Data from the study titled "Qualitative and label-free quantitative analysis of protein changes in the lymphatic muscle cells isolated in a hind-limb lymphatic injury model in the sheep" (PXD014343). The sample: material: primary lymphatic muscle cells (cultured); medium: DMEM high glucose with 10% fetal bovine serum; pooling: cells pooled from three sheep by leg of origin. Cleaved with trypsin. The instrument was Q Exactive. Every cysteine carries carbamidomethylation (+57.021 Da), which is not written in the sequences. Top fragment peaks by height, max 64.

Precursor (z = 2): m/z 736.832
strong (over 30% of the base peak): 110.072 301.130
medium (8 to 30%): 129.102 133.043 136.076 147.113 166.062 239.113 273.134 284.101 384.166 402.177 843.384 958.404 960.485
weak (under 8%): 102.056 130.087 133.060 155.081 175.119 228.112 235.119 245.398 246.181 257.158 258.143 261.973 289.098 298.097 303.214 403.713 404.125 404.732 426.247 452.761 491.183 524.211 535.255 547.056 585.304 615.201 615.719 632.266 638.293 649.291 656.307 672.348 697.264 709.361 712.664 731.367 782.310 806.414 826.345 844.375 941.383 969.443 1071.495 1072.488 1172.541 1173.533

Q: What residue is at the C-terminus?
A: Residue: lysine (K).

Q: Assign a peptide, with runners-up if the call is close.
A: YHTIDGHNCEVK
Estimated probability: 99%

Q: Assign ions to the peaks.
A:
  147.113 y1
  246.181 y2
  535.255 y4
  843.384 y7
  958.404 y8
  1071.495 y9
  1172.541 y10
  301.130 b2
  402.177 b3
  129.102 y1-H2O
  130.087 y1-NH3
  632.266 y5-NH3
  826.345 y7-NH3
  941.383 y8-NH3
  384.166 b3-H2O
  273.134 a2
  239.113 internal HT
  404.125 internal NCE
  102.056 immonium E
  110.072 immonium H
  133.043 immonium C(cam)
  136.076 immonium Y